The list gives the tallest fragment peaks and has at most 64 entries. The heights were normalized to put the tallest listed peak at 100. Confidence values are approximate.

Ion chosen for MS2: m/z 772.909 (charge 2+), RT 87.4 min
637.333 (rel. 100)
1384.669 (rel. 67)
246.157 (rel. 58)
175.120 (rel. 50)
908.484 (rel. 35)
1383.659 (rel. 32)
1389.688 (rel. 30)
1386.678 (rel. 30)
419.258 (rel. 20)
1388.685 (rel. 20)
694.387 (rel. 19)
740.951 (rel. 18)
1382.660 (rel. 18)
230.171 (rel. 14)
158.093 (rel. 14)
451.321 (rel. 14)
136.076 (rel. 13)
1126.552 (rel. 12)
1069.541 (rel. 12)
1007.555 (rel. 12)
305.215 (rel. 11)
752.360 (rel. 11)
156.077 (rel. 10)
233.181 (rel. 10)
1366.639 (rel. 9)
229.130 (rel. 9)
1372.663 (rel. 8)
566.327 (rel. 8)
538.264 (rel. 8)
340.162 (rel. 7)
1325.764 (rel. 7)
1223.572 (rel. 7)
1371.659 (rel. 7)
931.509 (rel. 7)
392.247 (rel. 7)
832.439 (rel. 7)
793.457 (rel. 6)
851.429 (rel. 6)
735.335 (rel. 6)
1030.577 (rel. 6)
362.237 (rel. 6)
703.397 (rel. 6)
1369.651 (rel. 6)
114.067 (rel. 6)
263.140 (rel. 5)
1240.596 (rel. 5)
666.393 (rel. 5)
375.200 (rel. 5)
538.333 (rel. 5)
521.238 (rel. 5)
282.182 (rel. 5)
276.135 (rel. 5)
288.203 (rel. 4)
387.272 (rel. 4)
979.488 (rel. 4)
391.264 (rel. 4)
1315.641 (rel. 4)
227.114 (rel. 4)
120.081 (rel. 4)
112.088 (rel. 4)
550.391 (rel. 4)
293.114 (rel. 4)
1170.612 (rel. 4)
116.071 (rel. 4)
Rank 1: [TMTpro]-NFQVDVYEAR, 99%
Molecular formula: C63[13C]7H106N16[15N]2O21
Matched intensity: 53%
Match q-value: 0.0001
Protein: Kynurenine 3-monooxygenase (Kmo, Q91WN4)
Stretches of unproven order: none
Peak assignments:
637.333 (rel. 100) <y5>
1384.669 (rel. 67) <unassigned>
246.157 (rel. 58) <y2>
175.120 (rel. 50) <y1>
908.484 (rel. 35) <b5>
1383.659 (rel. 32) <unassigned>
1389.688 (rel. 30) <unassigned>
1386.678 (rel. 30) <unassigned>
419.258 (rel. 20) <b1>
1388.685 (rel. 20) <unassigned>
694.387 (rel. 19) <b3>
740.951 (rel. 18) <unassigned>
1382.660 (rel. 18) <unassigned>
230.171 (rel. 14) <unassigned>
158.093 (rel. 14) <y1-NH3>
451.321 (rel. 14) <unassigned>
136.076 (rel. 13) <immonium Y>
1126.552 (rel. 12) <y9>
1069.541 (rel. 12) <unassigned>
1007.555 (rel. 12) <b6>
305.215 (rel. 11) <intact tag>
752.360 (rel. 11) <y6>
156.077 (rel. 10) <unassigned>
233.181 (rel. 10) <unassigned>
1366.639 (rel. 9) <unassigned>
229.130 (rel. 9) <y2-NH3>
1372.663 (rel. 8) <unassigned>
566.327 (rel. 8) <b2>
538.264 (rel. 8) <y4>
340.162 (rel. 7) <unassigned>
1325.764 (rel. 7) <unassigned>
1223.572 (rel. 7) <unassigned>
1371.659 (rel. 7) <unassigned>
931.509 (rel. 7) <unassigned>
392.247 (rel. 7) <unassigned>
832.439 (rel. 7) <unassigned>
793.457 (rel. 6) <b4>
851.429 (rel. 6) <y7>
735.335 (rel. 6) <y6-NH3>
1030.577 (rel. 6) <unassigned>
362.237 (rel. 6) <unassigned>
703.397 (rel. 6) <unassigned>
1369.651 (rel. 6) <unassigned>
114.067 (rel. 6) <unassigned>
263.140 (rel. 5) <internal VY>
1240.596 (rel. 5) <unassigned>
666.393 (rel. 5) <a3>
375.200 (rel. 5) <y3>
538.333 (rel. 5) <a2>
521.238 (rel. 5) <y4-NH3>
282.182 (rel. 5) <unassigned>
276.135 (rel. 5) <internal FQ>
288.203 (rel. 4) <unassigned>
387.272 (rel. 4) <unassigned>
979.488 (rel. 4) <y8>
391.264 (rel. 4) <a1>
1315.641 (rel. 4) <unassigned>
227.114 (rel. 4) <unassigned>
120.081 (rel. 4) <immonium F>
112.088 (rel. 4) <immonium R-NH3>
550.391 (rel. 4) <unassigned>
293.114 (rel. 4) <internal YE>
1170.612 (rel. 4) <b7>
116.071 (rel. 4) <unassigned>

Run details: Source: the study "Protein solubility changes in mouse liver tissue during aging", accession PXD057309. Sample origin: Mus musculus. Liver fractions run on short gels, in-gel trypsin digestion, TMT 18-plex labelling, pooled, basic pH reverse-phase offline fractionation, nano C18 acidic LC-MS/MS (90 min) in data-dependent HCD mode. Enzyme: trypsin. Instrument and fragmentation method: Orbitrap Exploris 480, HCD.